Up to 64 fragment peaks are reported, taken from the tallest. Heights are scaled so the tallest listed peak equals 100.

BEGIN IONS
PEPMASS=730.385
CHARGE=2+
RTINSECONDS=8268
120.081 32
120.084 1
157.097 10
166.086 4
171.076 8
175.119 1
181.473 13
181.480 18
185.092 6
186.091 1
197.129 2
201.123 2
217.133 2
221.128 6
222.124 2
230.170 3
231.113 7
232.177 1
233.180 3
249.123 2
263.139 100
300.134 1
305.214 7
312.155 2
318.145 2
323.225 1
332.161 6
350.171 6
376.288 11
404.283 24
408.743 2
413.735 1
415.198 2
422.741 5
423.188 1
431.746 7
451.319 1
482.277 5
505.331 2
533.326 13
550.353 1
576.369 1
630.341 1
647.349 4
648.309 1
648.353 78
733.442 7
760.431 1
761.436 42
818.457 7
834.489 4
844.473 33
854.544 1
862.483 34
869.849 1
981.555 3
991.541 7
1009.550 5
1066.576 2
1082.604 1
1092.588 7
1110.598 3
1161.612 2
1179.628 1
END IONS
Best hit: [TMTpro]-VEDLTFTSPF
Estimated confidence: almost certain, 99%
Modified residues: a TMTpro tag on the N-terminus
Theoretical neutral mass: 1458.7567 Da
Bonds covered: 9 of 9
Cleavage: one end was not made by the enzyme
Peak identities: y1 166.086 | y2 263.139 | y3 350.171 | b1 404.283 | b2 533.326 | b3 648.353 | b4 761.436 | b5 862.483 | b6 1009.550 | b7 1110.598 | y3-H2O 332.161 | b3-H2O 630.341 | b5-H2O 844.473 | b6-H2O 991.541 | b7-H2O 1092.588 | b8-H2O 1179.628 | a1 376.288 | a2 505.331 | a4 733.442 | a5 834.489 | a6 981.555 | a7 1082.604 | SP-CO internal 157.097 | SP internal 185.092 | TF-CO internal 221.128 | TF-H2O internal 231.113 | TF internal 249.123 | imm F 120.081 | tag ion 305.214

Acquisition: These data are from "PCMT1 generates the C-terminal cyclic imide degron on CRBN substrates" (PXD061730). Organisms in this study: Homo sapiens and Mus musculus. Urea lysis, reduction and alkylation, methanol-chloroform precipitation, Lys-C/trypsin digestion, TMTpro 16-plex labelling, high-pH reverse-phase fractionation into 20 pooled fractions, LC-MS/MS on an Orbitrap Eclipse. The sample: run type: fraction series; material: hippocampus; tmt channels: wild type and Crbn knockout mice (4 each); fraction: 7. Protease for the digest: trypsin. Run on Orbitrap Eclipse, fragmented with HCD.